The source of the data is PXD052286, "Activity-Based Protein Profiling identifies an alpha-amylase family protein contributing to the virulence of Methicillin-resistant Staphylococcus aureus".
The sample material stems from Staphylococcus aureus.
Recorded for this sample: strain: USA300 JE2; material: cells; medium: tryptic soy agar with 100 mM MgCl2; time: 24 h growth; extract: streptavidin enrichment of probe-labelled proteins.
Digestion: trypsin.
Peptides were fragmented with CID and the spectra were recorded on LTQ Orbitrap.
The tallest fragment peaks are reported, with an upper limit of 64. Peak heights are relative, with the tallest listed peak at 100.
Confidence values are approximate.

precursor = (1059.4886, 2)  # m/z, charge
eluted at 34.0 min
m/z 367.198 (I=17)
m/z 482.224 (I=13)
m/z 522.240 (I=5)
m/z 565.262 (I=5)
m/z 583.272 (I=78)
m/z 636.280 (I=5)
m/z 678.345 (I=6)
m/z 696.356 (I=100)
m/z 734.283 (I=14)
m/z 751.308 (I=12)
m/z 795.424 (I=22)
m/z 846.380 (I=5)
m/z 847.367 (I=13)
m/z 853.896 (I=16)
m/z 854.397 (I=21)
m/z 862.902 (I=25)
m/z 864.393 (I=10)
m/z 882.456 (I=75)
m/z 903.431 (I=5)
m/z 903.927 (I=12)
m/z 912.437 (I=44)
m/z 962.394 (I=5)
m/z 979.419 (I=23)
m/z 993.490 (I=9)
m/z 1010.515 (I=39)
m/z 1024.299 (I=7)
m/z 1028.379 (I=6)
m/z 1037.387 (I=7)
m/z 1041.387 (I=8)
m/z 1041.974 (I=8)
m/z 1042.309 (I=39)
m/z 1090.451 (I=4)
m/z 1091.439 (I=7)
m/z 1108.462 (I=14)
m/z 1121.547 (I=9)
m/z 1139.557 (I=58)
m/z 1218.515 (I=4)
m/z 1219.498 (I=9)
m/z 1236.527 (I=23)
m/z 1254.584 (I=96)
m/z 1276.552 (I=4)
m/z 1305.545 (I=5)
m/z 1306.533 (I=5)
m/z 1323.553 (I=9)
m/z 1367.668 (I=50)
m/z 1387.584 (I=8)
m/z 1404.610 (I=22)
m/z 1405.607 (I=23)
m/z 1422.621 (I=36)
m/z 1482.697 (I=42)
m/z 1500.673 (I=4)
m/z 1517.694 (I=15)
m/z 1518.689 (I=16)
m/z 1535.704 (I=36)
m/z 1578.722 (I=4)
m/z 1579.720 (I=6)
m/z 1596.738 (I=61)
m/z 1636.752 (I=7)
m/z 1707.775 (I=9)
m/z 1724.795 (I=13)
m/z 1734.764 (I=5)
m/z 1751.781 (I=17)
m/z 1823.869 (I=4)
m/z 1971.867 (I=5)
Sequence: YMVQNDLDEQSVITDGYK - 0.99
Modified residues: none | Calculated mass: 2116.9623 Da | Precursor mass error: +0.2 ppm | Backbone bonds with an ion: 15 of 17 | Organism: Staphylococcus aureus | Measured neutral mass: 2116.963 Da
Ion assignments:
m/z 367.198 (I=17) y3
m/z 482.224 (I=13) y4
m/z 522.240 (I=5) b4
m/z 565.262 (I=5) y5-H2O
m/z 583.272 (I=78) y5
m/z 636.280 (I=5) b5
m/z 678.345 (I=6) y6-H2O
m/z 696.356 (I=100) y6
m/z 734.283 (I=14) b6-NH3
m/z 751.308 (I=12) b6
m/z 795.424 (I=22) y7
m/z 846.380 (I=5) b7-H2O
m/z 847.367 (I=13) b7-NH3
m/z 853.896 (I=16) y15-H2O++
m/z 854.397 (I=21) y15-NH3++
m/z 862.902 (I=25) y15++
m/z 864.393 (I=10) b7
m/z 882.456 (I=75) y8
m/z 903.431 (I=5) y16-H2O++
m/z 903.927 (I=12) y16-NH3++
m/z 912.437 (I=44) y16++
m/z 962.394 (I=5) b8-NH3
m/z 979.419 (I=23) b8
m/z 993.490 (I=9) y9-NH3
m/z 1010.515 (I=39) y9
m/z 1024.299 (I=7) ?
m/z 1028.379 (I=6) ?
m/z 1037.387 (I=7) ?
m/z 1041.387 (I=8) ?
m/z 1041.974 (I=8) ?
m/z 1042.309 (I=39) ?
m/z 1090.451 (I=4) b9-H2O
m/z 1091.439 (I=7) b9-NH3
m/z 1108.462 (I=14) b9
m/z 1121.547 (I=9) y10-H2O
m/z 1139.557 (I=58) y10
m/z 1218.515 (I=4) b10-H2O
m/z 1219.498 (I=9) b10-NH3
m/z 1236.527 (I=23) b10
m/z 1254.584 (I=96) y11
m/z 1276.552 (I=4) ?
m/z 1305.545 (I=5) b11-H2O
m/z 1306.533 (I=5) b11-NH3
m/z 1323.553 (I=9) b11
m/z 1367.668 (I=50) y12
m/z 1387.584 (I=8) ?
m/z 1404.610 (I=22) b12-H2O
m/z 1405.607 (I=23) b12-H2O isotope
m/z 1422.621 (I=36) b12
m/z 1482.697 (I=42) y13
m/z 1500.673 (I=4) ?
m/z 1517.694 (I=15) b13-H2O
m/z 1518.689 (I=16) b13-NH3
m/z 1535.704 (I=36) b13
m/z 1578.722 (I=4) y14-H2O
m/z 1579.720 (I=6) y14-NH3
m/z 1596.738 (I=61) y14
m/z 1636.752 (I=7) b14
m/z 1707.775 (I=9) y15-NH3
m/z 1724.795 (I=13) y15
m/z 1734.764 (I=5) b15-NH3
m/z 1751.781 (I=17) b15
m/z 1823.869 (I=4) y16
m/z 1971.867 (I=5) b17